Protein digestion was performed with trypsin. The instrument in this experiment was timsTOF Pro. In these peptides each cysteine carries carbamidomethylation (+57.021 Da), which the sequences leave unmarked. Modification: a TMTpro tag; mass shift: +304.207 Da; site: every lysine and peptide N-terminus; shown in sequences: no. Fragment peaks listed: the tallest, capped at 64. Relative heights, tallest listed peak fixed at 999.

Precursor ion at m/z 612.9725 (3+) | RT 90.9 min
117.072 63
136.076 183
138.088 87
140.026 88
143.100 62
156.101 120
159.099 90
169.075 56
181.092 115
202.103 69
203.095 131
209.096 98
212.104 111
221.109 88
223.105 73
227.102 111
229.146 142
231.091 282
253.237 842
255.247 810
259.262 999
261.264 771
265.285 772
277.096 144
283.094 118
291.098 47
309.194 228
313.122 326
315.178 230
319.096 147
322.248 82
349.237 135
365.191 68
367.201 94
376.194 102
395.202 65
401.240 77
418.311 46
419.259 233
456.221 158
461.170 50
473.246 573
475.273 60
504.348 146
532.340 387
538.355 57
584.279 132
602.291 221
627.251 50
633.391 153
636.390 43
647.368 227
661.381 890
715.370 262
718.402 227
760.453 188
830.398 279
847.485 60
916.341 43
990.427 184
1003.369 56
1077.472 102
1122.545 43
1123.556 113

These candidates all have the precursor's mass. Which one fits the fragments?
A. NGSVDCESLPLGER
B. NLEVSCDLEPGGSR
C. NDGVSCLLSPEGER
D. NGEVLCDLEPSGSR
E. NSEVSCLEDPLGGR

(B)
Count the b and y ions that match: 2 for A, 13 for B, 2 for C, 1 for D and 1 for E.

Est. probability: 99%
What each peak is: 376.194 y4, 473.246 y5, 602.291 y6, 715.370 y7, 830.398 y8, 990.427 y9, 1077.472 y10, 419.259 b1, 532.340 b2, 661.381 b3, 760.453 b4, 847.485 b5, 1122.545 b7, 456.221 y5-NH3, 584.279 y6-H2O, 504.348 a2, 633.391 a3, 212.104 internal-PGG